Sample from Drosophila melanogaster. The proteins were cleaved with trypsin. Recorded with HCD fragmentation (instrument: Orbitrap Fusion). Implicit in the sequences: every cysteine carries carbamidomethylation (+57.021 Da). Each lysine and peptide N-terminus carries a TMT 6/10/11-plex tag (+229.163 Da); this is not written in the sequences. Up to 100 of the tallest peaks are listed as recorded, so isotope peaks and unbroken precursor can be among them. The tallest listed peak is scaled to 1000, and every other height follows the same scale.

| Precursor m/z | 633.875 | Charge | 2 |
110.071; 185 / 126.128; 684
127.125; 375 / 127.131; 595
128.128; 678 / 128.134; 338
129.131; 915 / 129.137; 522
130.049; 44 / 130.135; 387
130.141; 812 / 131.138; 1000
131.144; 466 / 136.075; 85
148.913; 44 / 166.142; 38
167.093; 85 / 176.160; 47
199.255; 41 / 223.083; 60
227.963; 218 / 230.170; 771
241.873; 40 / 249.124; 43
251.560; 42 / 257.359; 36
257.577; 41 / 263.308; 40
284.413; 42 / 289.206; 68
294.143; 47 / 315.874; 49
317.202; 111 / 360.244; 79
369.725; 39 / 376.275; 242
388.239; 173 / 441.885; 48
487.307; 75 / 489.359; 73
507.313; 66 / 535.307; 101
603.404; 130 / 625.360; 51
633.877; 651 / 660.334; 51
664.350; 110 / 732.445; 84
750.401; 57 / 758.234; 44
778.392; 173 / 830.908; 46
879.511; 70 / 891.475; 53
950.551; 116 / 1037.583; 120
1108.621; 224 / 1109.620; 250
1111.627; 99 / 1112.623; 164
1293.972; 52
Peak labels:
| m/z | ion |
|---|---|
| 376.275 | y1 |
| 489.359 | y2 |
| 603.404 | y3 |
| 732.445 | y4 |
| 879.511 | y5 |
| 950.551 | y6 |
| 317.202 | b1 |
| 388.239 | b2 |
| 535.307 | b3 |
| 664.350 | b4 |
| 778.392 | b5 |
| 891.475 | b6 |
| 289.206 | a1 |
| 360.244 | a2 |
| 507.313 | a3 |
| 750.401 | a5 |
| 625.360 | p-NH3(2+) |
| 633.877 | p(2+) |
| 230.170 | tag ion |
| 126.128 | tag reporter |
| 127.125 | tag reporter |
| 127.131 | tag reporter |
| 128.128 | tag reporter |
| 128.134 | tag reporter |
| 129.131 | tag reporter |
| 129.137 | tag reporter |
| 130.135 | tag reporter |
| 130.141 | tag reporter |
| 131.138 | tag reporter |
| 131.144 | tag reporter |
Peptide candidates: {"SAFENLK": 0.99}
Chemical formula: C52[13C]8H97N11[15N]2O16; Calculated mass: 1265.7385 Da; Backbone bonds with an ion: 6 of 6; Observed mass: 1265.735 Da; Order taken from the database: none